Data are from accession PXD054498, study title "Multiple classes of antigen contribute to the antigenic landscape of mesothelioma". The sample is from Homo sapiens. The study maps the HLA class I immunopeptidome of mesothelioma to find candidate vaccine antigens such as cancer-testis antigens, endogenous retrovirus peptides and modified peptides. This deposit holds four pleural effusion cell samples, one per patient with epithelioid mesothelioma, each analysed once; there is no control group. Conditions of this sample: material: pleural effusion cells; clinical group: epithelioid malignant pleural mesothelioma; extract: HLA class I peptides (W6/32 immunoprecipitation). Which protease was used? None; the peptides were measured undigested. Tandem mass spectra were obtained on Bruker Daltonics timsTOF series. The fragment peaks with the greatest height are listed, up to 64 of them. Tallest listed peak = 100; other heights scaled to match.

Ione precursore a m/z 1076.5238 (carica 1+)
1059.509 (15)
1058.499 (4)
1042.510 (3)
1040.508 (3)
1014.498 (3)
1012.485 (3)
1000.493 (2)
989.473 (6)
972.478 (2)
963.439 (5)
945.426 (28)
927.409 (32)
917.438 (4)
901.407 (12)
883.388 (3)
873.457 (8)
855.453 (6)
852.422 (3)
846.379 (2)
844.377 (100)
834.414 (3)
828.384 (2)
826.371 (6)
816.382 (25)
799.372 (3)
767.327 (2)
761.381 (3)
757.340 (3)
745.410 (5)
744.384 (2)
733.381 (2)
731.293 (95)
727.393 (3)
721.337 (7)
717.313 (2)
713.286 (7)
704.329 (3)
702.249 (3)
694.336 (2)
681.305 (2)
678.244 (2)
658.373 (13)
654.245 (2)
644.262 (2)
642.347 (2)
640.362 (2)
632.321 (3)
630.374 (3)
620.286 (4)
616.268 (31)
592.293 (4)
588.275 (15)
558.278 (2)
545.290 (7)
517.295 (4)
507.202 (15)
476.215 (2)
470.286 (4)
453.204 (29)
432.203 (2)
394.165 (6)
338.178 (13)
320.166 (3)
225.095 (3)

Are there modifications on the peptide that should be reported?
Modifications to report: none.

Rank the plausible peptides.
SHLDYDITL (0.99)

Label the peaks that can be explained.
b7+ at 844.377, b6+ at 731.293, b8-H2O+ at 927.409, b5+ at 616.268, b4+ at 453.204, b8+ at 945.426, a7+ at 816.382, a5+ at 588.275, precursor-NH3+ at 1059.509, int. LDYD at 507.202, b3+ at 338.178, y6-H2O+ at 721.337, b6-H2O+ at 713.286, y8+ at 989.473, b7-H2O+ at 826.371, precursor-H2O+ at 1058.499, a8+ at 917.438, b2+ at 225.095, y7+ at 852.422, y7-H2O+ at 834.414

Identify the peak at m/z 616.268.
What appears at m/z 616.268 is b5+, namely the first 5 residues (SHLDY), charge 1+.

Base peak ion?
The ion b7+ gives the peak at m/z 844.377; it corresponds to the first 7 residues (SHLDYDI), charge 1+.

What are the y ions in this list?
y7 and y8.

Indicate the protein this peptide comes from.
UBX domain-containing protein 7 (UBXN7, O94888), residues 464 to 472.